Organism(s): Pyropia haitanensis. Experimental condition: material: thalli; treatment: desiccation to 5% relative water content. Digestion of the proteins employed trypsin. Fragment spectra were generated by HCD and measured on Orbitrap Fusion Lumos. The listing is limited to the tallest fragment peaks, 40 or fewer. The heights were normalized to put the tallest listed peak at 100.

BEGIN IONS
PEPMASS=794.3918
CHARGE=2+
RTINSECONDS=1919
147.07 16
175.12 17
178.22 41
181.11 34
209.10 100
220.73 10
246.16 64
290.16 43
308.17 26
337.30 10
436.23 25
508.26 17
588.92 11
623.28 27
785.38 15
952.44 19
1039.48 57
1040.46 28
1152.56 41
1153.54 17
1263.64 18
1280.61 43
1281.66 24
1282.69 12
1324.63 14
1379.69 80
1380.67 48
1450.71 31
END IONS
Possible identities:
  HAVQLSTIDDFDAR [99%]
Modified residues: none
Calculated monoisotopic mass: 1586.7689 Da
Share of listed intensity explained: 74%
Observed mass: 1586.769 Da
Residues whose order the peaks leave open: T7-D9, F11-D12
Fragment ions:
175.12  y(1)
246.16  y(2)
508.26  y(4)
623.28  y(5)
952.44  y(8)
1039.48  y(9)
1152.56  y(10)
1280.61  y(11)
1379.69  y(12)
1450.71  y(13)
209.10  b(2)
308.17  b(3)
436.23  b(4)
290.16  b(3)-H2O
1324.63  b(12)-H2O
181.11  a(2)
785.38  p-H2O^2